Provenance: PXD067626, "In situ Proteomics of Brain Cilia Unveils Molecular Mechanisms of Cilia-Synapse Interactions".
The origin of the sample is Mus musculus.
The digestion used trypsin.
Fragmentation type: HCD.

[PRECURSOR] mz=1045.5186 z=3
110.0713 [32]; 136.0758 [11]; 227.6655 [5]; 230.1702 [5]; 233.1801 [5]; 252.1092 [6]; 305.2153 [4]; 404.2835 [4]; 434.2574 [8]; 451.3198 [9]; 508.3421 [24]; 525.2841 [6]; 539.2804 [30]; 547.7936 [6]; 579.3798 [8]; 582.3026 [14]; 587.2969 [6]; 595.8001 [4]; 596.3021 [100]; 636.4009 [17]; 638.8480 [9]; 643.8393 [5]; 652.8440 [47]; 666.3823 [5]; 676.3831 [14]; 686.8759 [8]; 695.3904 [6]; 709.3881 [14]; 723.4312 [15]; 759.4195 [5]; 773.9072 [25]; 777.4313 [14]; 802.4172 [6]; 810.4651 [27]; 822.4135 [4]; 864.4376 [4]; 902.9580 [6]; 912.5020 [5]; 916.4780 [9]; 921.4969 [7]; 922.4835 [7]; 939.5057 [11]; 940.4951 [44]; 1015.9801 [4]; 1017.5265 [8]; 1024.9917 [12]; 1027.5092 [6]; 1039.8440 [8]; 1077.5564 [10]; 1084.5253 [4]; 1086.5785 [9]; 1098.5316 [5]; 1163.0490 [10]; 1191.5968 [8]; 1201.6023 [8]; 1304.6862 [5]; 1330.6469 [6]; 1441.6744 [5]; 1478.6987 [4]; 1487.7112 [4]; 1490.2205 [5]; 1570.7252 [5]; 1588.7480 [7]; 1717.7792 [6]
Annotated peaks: -
Call: unknown
Measured neutral mass: 3133.534 Da